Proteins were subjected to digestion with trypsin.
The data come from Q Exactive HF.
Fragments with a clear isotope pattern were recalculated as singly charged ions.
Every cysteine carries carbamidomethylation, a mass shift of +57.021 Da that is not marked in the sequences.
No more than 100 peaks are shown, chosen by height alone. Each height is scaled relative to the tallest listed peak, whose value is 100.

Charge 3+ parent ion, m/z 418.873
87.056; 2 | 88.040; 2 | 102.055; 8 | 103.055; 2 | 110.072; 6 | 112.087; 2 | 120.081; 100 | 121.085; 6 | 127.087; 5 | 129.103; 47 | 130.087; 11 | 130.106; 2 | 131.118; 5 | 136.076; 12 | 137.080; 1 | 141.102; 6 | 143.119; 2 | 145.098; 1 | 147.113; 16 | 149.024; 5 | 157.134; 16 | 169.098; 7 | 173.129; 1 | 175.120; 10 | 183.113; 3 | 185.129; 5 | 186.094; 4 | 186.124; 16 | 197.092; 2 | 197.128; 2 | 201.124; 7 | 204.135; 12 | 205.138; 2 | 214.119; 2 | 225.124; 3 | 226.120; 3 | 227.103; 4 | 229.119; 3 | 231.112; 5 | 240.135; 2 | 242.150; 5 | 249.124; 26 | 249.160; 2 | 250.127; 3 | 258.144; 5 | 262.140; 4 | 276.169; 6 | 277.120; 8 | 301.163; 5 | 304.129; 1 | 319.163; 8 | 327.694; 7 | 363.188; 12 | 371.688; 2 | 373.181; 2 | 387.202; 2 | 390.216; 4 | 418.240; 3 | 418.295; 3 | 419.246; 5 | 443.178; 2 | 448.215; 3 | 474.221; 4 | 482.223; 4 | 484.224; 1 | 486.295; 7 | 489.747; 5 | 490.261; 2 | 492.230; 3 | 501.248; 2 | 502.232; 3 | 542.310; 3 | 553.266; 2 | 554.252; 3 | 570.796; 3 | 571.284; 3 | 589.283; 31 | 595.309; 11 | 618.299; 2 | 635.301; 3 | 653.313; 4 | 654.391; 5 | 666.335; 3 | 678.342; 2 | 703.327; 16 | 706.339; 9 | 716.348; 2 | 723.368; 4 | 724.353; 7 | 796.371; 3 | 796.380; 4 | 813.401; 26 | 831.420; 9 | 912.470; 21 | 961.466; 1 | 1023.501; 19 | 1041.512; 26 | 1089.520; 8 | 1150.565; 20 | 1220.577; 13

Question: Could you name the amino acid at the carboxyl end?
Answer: Lysine, symbol K.

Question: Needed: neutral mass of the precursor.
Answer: 1253.597 Da, i.e. (m/z − 1.00728) × 3.

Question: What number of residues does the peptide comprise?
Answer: 10 amino acid residues.

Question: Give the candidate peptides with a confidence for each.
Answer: FEFKNPESEK
Confidence: 99%
Close rivals: nothing close

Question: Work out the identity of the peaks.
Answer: 120.081 = imm F; 129.103 = y(1)-H2O; 589.283 = y(5); 249.124 = a(2); 703.327 = y(6); 147.113 = y(1); 363.188 = y(3); 130.087 = y(1)-NH3; 831.420 = y(7); 277.120 = b(2); 1089.520 = y(9)-H2O; 102.055 = imm E; 121.085 = imm F M+1; 258.144 = y(2)-H2O; 489.747 = y(8)(2+); 390.216 = internal FKN; 474.221 = y(4)-H2O; 492.230 = y(4); 250.127 = a(2) M+1; 130.106 = y(1)-H2O M+1; 443.178 = internal PESE; 87.056 = imm N; 961.466 = y(8)-NH3

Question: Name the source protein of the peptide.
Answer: Biotin carboxylase (SMACR_09567, A0A8S8ZG96), residues 426 to 435.

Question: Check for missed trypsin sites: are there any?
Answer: The missed-cleavage count is 1, with no cut after K4.

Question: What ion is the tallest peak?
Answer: The m/z 120.081 peak is imm F, meaning the immonium ion of phenylalanine.

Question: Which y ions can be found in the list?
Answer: y1, y3, y4, y5, y6, y7 and y8.